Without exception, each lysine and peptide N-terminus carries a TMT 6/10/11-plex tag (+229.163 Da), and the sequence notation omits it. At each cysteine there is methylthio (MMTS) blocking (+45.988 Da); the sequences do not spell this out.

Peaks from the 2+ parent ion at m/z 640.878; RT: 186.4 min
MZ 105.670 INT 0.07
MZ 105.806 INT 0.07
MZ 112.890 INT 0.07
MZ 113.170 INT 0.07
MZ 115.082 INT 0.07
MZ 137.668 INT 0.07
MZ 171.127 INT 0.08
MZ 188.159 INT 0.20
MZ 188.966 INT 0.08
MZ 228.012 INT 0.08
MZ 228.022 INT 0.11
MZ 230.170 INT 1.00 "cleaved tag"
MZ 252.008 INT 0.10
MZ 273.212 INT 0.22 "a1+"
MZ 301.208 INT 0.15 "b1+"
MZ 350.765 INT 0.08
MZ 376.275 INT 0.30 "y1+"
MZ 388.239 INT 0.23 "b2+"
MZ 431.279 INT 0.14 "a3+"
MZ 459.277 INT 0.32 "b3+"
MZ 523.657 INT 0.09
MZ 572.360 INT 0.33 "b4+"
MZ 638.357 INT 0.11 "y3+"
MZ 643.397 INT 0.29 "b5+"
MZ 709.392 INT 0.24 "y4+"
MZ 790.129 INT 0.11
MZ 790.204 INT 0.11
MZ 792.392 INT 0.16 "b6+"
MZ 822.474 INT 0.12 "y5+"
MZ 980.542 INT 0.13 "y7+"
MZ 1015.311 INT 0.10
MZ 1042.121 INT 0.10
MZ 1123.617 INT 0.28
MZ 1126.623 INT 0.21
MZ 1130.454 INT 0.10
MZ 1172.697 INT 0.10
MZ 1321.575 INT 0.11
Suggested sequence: ASALACLK, very high, 99%
Share of listed intensity explained: 60%
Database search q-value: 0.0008
Source protein: Acetyltransferase component of pyruvate dehydrogenase complex (DLAT, A0A5F9C6Y0)
Location: 482-489
Organism: Oryctolagus cuniculus
Observed mass: 1279.741 Da

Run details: Biological source: Oryctolagus cuniculus. Conditions of this sample: strain: New Zealand White; material: left ventricular myocardium; tmt channels: daunorubicin-treated and saline control, 3 animals each. Proteolysis was carried out with trypsin. Instrument = Q Exactive; fragmentation = HCD.